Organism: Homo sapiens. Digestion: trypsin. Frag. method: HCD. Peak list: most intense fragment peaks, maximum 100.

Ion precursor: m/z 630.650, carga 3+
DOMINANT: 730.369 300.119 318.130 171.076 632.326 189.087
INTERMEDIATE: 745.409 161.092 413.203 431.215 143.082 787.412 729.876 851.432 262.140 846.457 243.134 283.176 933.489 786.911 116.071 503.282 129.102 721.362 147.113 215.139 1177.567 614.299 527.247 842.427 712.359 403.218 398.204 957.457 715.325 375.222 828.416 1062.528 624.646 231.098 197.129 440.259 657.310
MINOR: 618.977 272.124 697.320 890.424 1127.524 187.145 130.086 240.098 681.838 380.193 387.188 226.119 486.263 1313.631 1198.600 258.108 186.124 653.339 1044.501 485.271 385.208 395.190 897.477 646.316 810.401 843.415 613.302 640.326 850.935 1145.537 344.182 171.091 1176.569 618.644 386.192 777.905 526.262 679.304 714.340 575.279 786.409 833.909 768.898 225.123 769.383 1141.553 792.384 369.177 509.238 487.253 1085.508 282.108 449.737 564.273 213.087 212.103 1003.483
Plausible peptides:
1. STELPGKN(+0.98)ESTIEQIDK (prob. 0.99)
Molecular formula: C79H132N20O33
Monoisotopic mass: 1888.9266 Da
Explained intensity: 80%
Source protein: Tyrosine-protein phosphatase non-receptor type 12 (PTPN12, Q05209)
Protein's organism: Homo sapiens
Order not shown by the fragments: S1-T2, G6-K7
Interpreted peaks:
m/z 129.102: y1-H2O
m/z 130.086: y1-NH3
m/z 147.113: y1
m/z 161.092: a2
m/z 171.076: b2-H2O
m/z 186.124: internal GK
m/z 187.145: internal TI-CO
m/z 189.087: b2
m/z 197.129: internal TI-H2O
m/z 213.087: internal TE-H2O
m/z 215.139: internal TI
m/z 225.123: internal EL-H2O
m/z 231.098: internal TE
m/z 240.098: internal EQ-H2O
m/z 243.134: internal EL
m/z 258.108: internal EQ
m/z 262.140: y2
m/z 283.176: internal PGK
m/z 300.119: b3-H2O
m/z 318.130: b3
m/z 344.182: internal TEL
m/z 375.222: y3
m/z 398.204: internal PGKN(+0.98)
m/z 403.218: a4
m/z 413.203: b4-H2O
m/z 431.215: b4
m/z 485.271: y4-H2O
m/z 503.282: y4
m/z 527.247: internal PGKN(+0.98)E
m/z 624.646: precursor-H2O(3+)
m/z 632.326: y5
m/z 681.838: y12(2+)
m/z 721.362: y13-H2O(2+)
m/z 730.369: y13(2+)
m/z 745.409: y6
m/z 777.905: y14-H2O(2+)
m/z 786.911: y14(2+)
m/z 787.412: y14(2+) iso1
m/z 810.401: b8-H2O
m/z 828.416: b8
m/z 842.427: y15-H2O(2+)
m/z 846.457: y7
m/z 851.432: y15(2+)
m/z 933.489: y8
m/z 957.457: b9
m/z 1062.528: y9
m/z 1127.524: b11-H2O
m/z 1145.537: b11
m/z 1177.567: y10